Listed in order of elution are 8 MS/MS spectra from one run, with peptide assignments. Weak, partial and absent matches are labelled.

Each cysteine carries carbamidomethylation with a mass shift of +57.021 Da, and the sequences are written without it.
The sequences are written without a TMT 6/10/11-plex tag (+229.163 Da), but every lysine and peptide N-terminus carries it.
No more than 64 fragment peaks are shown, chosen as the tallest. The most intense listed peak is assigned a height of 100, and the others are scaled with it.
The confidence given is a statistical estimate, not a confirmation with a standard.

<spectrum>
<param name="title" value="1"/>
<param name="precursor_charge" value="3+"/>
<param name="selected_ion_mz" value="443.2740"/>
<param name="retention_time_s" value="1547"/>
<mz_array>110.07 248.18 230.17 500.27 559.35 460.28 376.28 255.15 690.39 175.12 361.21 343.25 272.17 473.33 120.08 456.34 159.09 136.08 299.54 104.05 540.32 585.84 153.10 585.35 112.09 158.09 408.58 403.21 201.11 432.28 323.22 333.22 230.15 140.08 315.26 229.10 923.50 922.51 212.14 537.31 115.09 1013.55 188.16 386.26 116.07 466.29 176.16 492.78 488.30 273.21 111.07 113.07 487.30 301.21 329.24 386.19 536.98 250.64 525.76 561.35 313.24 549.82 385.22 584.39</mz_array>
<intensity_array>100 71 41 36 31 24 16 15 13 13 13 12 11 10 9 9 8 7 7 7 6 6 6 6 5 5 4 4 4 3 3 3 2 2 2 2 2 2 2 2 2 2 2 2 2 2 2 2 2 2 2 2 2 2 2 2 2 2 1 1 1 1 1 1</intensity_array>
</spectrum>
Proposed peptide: ILQSREVPR selected as M+1
Probability: 35%
Other contenders: LLTGSSYK selected as M+1 (confidence 15%)
Explained peaks for the first candidate:
immonium R-NH3: 112.09
y1-NH3+: 158.09
y1+: 175.12
whole tag: 230.17
y2-NH3+: 255.15
y2+: 272.17
a1+: 315.26
b1+: 343.25
b2+: 456.34
y8++: 492.78
b3+: 584.39

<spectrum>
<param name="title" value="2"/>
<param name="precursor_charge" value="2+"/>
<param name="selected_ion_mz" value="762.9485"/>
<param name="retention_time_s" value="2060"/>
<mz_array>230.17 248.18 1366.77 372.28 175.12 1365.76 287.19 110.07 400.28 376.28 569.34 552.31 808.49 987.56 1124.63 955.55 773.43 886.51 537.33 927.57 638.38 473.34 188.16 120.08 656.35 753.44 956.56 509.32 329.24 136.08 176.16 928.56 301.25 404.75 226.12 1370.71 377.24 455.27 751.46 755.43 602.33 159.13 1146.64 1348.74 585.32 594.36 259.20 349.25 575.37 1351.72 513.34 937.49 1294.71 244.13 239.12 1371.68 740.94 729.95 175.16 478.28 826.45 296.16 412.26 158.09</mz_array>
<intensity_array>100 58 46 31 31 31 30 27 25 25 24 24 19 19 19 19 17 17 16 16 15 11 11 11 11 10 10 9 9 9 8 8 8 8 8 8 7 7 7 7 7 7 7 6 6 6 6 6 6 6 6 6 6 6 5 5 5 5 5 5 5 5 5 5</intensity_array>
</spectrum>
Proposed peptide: GIHTLGFPPTVR selected as M+1
Probability: 99%
Other contenders: none close
Mods: only the fixed ones
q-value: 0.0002
Species: Homo sapiens
Order not fixed by the main ion series: P8-V11
Explained peaks:
immonium H: 110.07
immonium F: 120.08
y1-NH3+: 158.09
y1+: 175.12
whole tag: 230.17
int. HT: 239.12
a1+: 259.20
b1+: 287.19
int. PPT: 296.16
a2+: 372.28
b2+: 400.28
b6++: 404.75
y4-NH3+: 455.27
b7++: 478.28
b3+: 537.33
y5-NH3+: 552.31
y5+: 569.34
b4+: 638.38
b5+: 751.46
precursor-H2O++: 753.44
y7-H2O+: 755.43
y7+: 773.43
b6+: 808.49
y8+: 886.51
a7+: 927.57
b7+: 955.55
y9+: 987.56
y10+: 1124.63

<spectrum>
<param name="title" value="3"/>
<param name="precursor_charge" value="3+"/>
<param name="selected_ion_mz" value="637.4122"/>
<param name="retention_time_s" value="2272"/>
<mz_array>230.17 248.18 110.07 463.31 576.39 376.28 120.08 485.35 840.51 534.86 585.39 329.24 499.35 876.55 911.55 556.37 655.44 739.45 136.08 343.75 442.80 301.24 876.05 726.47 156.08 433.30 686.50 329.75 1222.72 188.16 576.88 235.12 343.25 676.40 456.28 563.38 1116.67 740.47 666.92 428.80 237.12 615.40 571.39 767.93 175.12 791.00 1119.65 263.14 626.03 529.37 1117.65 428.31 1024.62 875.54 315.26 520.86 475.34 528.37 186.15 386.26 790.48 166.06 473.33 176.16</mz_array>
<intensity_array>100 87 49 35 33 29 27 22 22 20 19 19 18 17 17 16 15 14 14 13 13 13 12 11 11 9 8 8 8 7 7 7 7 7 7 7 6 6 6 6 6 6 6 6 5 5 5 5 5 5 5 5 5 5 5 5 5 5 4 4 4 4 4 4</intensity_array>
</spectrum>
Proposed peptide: VKPTLATYLSK selected as M+2
Probability: 99%
Other contenders: none close
Mods: only the fixed ones
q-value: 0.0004
Species: Homo sapiens
Order not fixed by the main ion series: P3-T4
Explained peaks:
immonium Y: 136.08
whole tag: 230.17
a1+: 301.24
b1+: 329.24
b2++: 343.75
y1+: 376.28
b4++: 442.80
y6++: 456.28
y2+: 463.31
b5++: 499.35
b6++: 534.86
int. KPT: 556.37
y3+: 576.39
b7-NH3++: 576.88
b7++: 585.39
b8++: 666.92
b2+: 686.50
y4+: 739.45
y10++: 790.48
y5+: 840.51
y6+: 911.55
y7+: 1024.62
y9+: 1222.72

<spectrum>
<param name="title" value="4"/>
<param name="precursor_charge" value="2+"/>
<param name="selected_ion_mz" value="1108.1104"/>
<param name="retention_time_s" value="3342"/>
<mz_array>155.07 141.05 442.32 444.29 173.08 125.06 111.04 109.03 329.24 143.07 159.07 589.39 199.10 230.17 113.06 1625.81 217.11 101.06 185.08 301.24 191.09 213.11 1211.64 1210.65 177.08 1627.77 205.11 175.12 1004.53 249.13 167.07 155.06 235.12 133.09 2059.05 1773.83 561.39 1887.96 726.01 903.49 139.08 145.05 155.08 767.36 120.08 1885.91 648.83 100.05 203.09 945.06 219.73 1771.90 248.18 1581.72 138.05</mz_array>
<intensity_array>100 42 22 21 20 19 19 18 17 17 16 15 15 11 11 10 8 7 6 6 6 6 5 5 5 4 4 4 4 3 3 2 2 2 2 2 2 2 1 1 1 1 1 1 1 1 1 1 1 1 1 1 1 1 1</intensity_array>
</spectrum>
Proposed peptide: VLFPGCTPPACLLDGLVR selected as M+1
Probability: 85%
Other contenders: none close
Mods: only the fixed ones
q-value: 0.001
Species: Homo sapiens
Order not fixed by the main ion series: P4-C6, T7-D14, G15-V17
Explained peaks:
immonium F: 120.08
y1+: 175.12
whole tag: 230.17
a1+: 301.24
b1+: 329.24
b2+: 442.32
y4+: 444.29
a3+: 561.39
b3+: 589.39
b6+: 903.49
y15+: 1625.81

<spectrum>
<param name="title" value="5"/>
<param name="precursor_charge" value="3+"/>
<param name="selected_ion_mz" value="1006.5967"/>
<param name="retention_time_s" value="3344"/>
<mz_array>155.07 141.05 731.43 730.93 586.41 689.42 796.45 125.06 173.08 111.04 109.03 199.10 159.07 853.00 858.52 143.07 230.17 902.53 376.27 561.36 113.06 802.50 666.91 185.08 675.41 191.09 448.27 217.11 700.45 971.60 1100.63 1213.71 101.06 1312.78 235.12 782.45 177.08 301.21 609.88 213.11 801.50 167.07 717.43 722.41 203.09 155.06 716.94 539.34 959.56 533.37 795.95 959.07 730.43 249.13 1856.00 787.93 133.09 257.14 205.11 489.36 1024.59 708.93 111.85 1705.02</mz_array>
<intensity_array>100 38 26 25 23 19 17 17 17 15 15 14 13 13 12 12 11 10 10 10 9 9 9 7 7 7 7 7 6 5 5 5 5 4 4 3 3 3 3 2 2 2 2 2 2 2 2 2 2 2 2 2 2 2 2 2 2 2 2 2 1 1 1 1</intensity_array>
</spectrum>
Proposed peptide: KVTFNGLNQMIVIELGTNPLK selected as M+1
Probability: 99%
Other contenders: none close
Mods: only the fixed ones
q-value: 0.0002
Species: Homo sapiens
Order not fixed by the main ion series: K1-L7
Explained peaks:
whole tag: 230.17
y1+: 376.27
y2+: 489.36
y3+: 586.41
b7++: 609.88
b8++: 666.91
y4+: 700.45
b9-NH3++: 722.41
b9++: 730.93
b9++ isotope: 731.43
b10-NH3++: 787.93
b10++: 796.45
y5+: 801.50
y5+ isotope: 802.50
b11++: 853.00
y6+: 858.52
b12++: 902.53
b13++: 959.07
y7+: 971.60
y8+: 1100.63
y9+: 1213.71
b11+: 1705.02

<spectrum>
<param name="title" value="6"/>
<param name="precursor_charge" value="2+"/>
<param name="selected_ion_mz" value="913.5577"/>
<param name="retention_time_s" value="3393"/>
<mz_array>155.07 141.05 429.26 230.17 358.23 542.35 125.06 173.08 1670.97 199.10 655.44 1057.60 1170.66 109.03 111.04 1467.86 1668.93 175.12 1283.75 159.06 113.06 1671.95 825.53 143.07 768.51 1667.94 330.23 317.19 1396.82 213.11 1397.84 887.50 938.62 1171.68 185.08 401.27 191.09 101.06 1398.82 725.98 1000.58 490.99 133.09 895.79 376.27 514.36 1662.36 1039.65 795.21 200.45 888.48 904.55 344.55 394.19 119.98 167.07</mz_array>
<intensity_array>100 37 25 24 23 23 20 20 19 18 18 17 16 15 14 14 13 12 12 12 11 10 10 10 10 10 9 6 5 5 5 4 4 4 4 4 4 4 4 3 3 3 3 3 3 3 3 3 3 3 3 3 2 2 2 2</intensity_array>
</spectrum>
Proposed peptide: QALLLGLTQLVEAAR selected as M+1
Probability: 99%
Other contenders: none close
Mods: only the fixed ones
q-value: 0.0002
Species: Homo sapiens
Order not fixed by the main ion series: Q9-E12
Explained peaks:
y1+: 175.12
whole tag: 230.17
y3+: 317.19
a1+: 330.23
b1+: 358.23
a2+: 401.27
b2+: 429.26
a3+: 514.36
b3+: 542.35
b4+: 655.44
b5+: 768.51
b6+: 825.53
y8+: 887.50
precursor-NH3++: 904.55
b7+: 938.62
y9+: 1000.58
b8+: 1039.65
y10+: 1057.60
y12+: 1283.75

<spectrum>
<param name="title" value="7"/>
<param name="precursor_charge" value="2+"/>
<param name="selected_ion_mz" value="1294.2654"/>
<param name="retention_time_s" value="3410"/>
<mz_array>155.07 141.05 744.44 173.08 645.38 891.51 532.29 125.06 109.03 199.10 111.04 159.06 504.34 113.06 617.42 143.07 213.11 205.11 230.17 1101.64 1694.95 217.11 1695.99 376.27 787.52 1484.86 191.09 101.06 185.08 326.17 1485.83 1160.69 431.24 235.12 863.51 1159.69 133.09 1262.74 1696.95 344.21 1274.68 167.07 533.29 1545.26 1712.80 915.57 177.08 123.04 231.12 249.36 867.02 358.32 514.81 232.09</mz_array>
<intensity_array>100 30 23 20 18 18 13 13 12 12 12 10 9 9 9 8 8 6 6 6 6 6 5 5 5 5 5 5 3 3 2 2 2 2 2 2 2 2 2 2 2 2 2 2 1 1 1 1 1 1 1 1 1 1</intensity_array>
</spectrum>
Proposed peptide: NSTIVFPLPIDMLQGIIGAK selected as M+2
Probability: 99%
Other contenders: none close
Mods: only the fixed ones
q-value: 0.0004
Species: Homo sapiens
Order not fixed by the main ion series: P7-L8, P9-D11, M12-L13, G15-I16, G18-A19
Explained peaks:
whole tag: 230.17
int. PID: 326.17
b1+: 344.21
y1+: 376.27
b2+: 431.24
y3+: 504.34
b3+: 532.29
y4+: 617.42
b4+: 645.38
b5+: 744.44
y6+: 787.52
a6+: 863.51
b6+: 891.51
y7+: 915.57
b8+: 1101.64
y9+: 1159.69
y9+ isotope: 1160.69
y12+: 1484.86

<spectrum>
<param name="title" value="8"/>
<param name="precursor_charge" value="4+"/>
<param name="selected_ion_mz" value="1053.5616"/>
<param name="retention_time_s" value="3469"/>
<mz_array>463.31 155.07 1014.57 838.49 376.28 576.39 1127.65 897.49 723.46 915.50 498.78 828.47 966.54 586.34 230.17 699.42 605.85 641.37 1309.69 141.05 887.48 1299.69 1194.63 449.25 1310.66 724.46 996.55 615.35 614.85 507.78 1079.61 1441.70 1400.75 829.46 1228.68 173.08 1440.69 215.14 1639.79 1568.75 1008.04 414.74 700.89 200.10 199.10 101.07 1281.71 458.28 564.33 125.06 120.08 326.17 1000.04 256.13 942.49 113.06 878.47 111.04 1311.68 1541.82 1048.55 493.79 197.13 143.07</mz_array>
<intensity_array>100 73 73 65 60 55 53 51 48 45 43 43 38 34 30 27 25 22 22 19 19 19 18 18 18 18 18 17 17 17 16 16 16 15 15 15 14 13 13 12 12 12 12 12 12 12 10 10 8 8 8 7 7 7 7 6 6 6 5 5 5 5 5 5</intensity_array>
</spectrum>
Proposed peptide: LDQIESVITATSANTQLVLETLAQMDDLQDFLSK selected as M+2
Probability: 90%
Other contenders: LDQIESVITATSANTQLVLETLAQ[+0.9840]MDDLQDFLSK selected as M+1 (confidence 5%)
Mods: only the fixed ones
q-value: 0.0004
Species: Homo sapiens
Order not fixed by the main ion series: L1-D2, T9-V18, L19-M25, D26-L28
Explained peaks for the first candidate:
immonium Q: 101.07
immonium F: 120.08
int. IT-H2O: 197.13
int. AQ: 200.10
int. IT: 215.14
whole tag: 230.17
y1+: 376.28
b2+: 458.28
y2+: 463.31
y3+: 576.39
b3+: 586.34
b4+: 699.42
y4+: 723.46
b5+: 828.47
y5+: 838.49
b6-H2O+: 897.49
b6+: 915.50
y6+: 966.54
b7-H2O+: 996.55
b7+: 1014.57
y16++: 1048.55
b8+: 1127.65
y9+: 1309.69

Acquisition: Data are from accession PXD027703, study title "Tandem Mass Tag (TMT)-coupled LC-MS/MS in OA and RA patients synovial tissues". The sample comes from Homo sapiens. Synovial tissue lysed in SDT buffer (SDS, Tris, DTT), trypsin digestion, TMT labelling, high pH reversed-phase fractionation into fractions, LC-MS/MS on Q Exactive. Recorded for this sample: run type: fraction series; material: synovial tissue; mixed groups: rheumatoid arthritis pools and osteoarthritis pools; extract: high pH reversed-phase peptide fraction. Cleavage enzyme: trypsin. How were the spectra acquired? On Q Exactive, using HCD.